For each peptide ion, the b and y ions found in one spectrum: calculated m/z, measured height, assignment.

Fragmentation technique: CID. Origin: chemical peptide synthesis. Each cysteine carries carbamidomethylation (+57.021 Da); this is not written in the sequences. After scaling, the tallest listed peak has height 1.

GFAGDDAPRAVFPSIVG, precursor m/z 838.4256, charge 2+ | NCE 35
472.277 (rel. int. 0.210) "y5"
473.279 (rel. int. 0.040) "y9++"
602.791 (rel. int. 0.030) "b12++"
619.345 (rel. int. 0.210) "y6"
634.247 (rel. int. 0.120) "b7"
651.317 (rel. int. 0.050) "b13++"
694.833 (rel. int. 0.070) "b14++"
700.862 (rel. int. 0.020) "y14++"
718.413 (rel. int. 0.030) "y7"
751.375 (rel. int. 0.600) "b15++"
789.451 (rel. int. 0.020) "y8"
800.910 (rel. int. 1.000) "b16++"
809.915 (rel. int. 0.050) "y16++"
887.401 (rel. int. 0.010) "b9"
945.552 (rel. int. 0.010) "y9"
958.438 (rel. int. 0.020) "b10"
1042.604 (rel. int. 0.190) "y10"
1057.506 (rel. int. 0.370) "b11"
1204.575 (rel. int. 0.580) "b12"
1388.659 (rel. int. 0.020) "b14"
1501.743 (rel. int. 0.020) "b15"

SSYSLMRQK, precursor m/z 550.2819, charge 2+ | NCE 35
175.071 (rel. int. 0.040) "b2"
275.171 (rel. int. 0.040) "y2"
338.135 (rel. int. 0.070) "b3"
381.718 (rel. int. 0.140) "y6++"
413.200 (rel. int. 0.040) "b7++"
425.167 (rel. int. 0.070) "b4"
431.272 (rel. int. 0.260) "y3"
463.250 (rel. int. 1.000) "y7++"
477.229 (rel. int. 0.020) "b8++"
506.766 (rel. int. 0.230) "y8++"
538.251 (rel. int. 0.040) "b5"
562.313 (rel. int. 0.530) "y4"
669.291 (rel. int. 0.020) "b6"
675.397 (rel. int. 0.380) "y5"
762.429 (rel. int. 0.650) "y6"
825.392 (rel. int. 0.200) "b7"
925.492 (rel. int. 0.170) "y7"
953.451 (rel. int. 0.230) "b8"

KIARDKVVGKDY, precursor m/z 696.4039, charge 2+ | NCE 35
406.261 (rel. int. 0.010) "b7++"
425.203 (rel. int. 0.030) "y3"
455.795 (rel. int. 0.090) "b8++"
469.325 (rel. int. 0.030) "b4"
482.225 (rel. int. 0.140) "y4"
484.306 (rel. int. 0.070) "b9++"
540.296 (rel. int. 0.030) "y9++"
548.353 (rel. int. 0.820) "b10++"
575.814 (rel. int. 0.030) "y10++"
581.293 (rel. int. 0.110) "y5"
584.352 (rel. int. 0.210) "b5"
605.867 (rel. int. 1.000) "b11++"
632.356 (rel. int. 0.080) "y11++"
680.361 (rel. int. 0.040) "y6"
712.446 (rel. int. 0.080) "b6"
808.456 (rel. int. 0.140) "y7"
811.515 (rel. int. 0.200) "b7"
910.583 (rel. int. 0.400) "b8"
923.483 (rel. int. 0.030) "y8"
967.605 (rel. int. 0.120) "b9"
1150.621 (rel. int. 0.030) "y10"
1263.706 (rel. int. 0.010) "y11"

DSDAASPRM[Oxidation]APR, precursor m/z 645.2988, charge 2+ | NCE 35
272.172 (rel. int. 0.020) "y2"
318.093 (rel. int. 0.020) "b3"
343.209 (rel. int. 0.020) "y3"
372.203 (rel. int. 0.020) "y6++"
389.130 (rel. int. 0.020) "b4"
451.237 (rel. int. 0.020) "y8++"
460.167 (rel. int. 0.020) "b5"
486.756 (rel. int. 0.860) "y9++"
490.244 (rel. int. 0.020) "y4"
544.269 (rel. int. 0.040) "y10++"
547.199 (rel. int. 0.020) "b6"
587.785 (rel. int. 1.000) "y11++"
800.353 (rel. int. 0.020) "b8"
1018.426 (rel. int. 0.030) "b10"

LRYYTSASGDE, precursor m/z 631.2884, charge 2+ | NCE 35
263.087 (rel. int. 0.140) "y2"
270.192 (rel. int. 0.090) "b2"
320.109 (rel. int. 0.110) "y3"
407.141 (rel. int. 0.380) "y4"
428.222 (rel. int. 0.040) "b7++"
433.256 (rel. int. 0.060) "b3"
471.738 (rel. int. 0.040) "b8++"
478.178 (rel. int. 0.150) "y5"
500.248 (rel. int. 0.030) "b9++"
557.762 (rel. int. 0.650) "b10++"
565.210 (rel. int. 0.270) "y6"
596.319 (rel. int. 0.350) "b4"
666.258 (rel. int. 0.240) "y7"
697.367 (rel. int. 0.410) "b5"
784.399 (rel. int. 0.260) "b6"
829.321 (rel. int. 0.050) "y8"
855.436 (rel. int. 1.000) "b7"
942.468 (rel. int. 0.500) "b8"
992.384 (rel. int. 0.150) "y9"
999.489 (rel. int. 0.250) "b9"
1114.516 (rel. int. 0.310) "b10"